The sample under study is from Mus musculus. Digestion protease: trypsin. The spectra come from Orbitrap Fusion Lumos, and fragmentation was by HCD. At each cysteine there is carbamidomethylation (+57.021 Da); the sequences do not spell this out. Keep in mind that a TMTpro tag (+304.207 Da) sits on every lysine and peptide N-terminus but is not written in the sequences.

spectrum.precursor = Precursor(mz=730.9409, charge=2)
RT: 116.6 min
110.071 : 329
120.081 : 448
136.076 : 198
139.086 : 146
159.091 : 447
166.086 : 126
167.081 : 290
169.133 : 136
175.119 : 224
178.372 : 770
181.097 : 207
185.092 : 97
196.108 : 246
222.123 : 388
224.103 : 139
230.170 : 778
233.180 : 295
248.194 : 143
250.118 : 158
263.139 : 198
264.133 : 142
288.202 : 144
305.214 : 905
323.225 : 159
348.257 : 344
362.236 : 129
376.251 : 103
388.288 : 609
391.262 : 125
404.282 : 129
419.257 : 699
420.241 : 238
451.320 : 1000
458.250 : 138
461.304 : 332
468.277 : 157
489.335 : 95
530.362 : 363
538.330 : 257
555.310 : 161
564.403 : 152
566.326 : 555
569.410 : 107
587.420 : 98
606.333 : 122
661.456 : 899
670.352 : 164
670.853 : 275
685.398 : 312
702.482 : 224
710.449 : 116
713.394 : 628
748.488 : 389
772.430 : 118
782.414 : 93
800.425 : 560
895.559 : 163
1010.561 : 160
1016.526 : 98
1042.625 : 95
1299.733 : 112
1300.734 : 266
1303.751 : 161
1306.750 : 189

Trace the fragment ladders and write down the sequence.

With a charge of 2+, the precursor at m/z 730.9409 amounts to 1459.867 Da as a neutral molecule.

y ions: C-terminus first, starting mass water plus a proton (19.018):
y1 451.320: +432.302 = K(+304.21)
y2 564.403: +113.083 = L/I
y3 661.456: +97.053 = P
y4 748.488: +87.032 = S
y5 895.559: +147.071 = F
y6 1042.625: +147.066 = F
Whole peptide (MH+) minus the last y ion: 418.25 = N with the terminal +304.21

b ladder from the N-terminus, baseline proton = 1.007:
b1 419.257: +418.250 = N with the terminal +304.21
b2 566.326: +147.069 = F
b3 713.394: +147.068 = F
b4 800.425: +87.031 = S
b6 1010.561: +210.136 = a gap consistent with L/I + P
Remaining mass between the last b ion and MH+ - H2O: 432.30 = K(+304.21)

The peptide that matches is NFFSPLK, with a calculated mass of 1459.868 Da. Caveat: nothing in these steps tells L from I.

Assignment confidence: 99%
Fragment annotation: Imm-F 120.081 | whole tag 305.214 | a1 391.262 | b1 419.257 | y1 451.320 | a2 538.330 | y2 564.403 | b2 566.326 | y3 661.456 | a3 685.398 | b3 713.394 | y4 748.488 | a4 772.430 | b4-H2O 782.414 | b4 800.425 | y5 895.559 | b6 1010.561 | y6 1042.625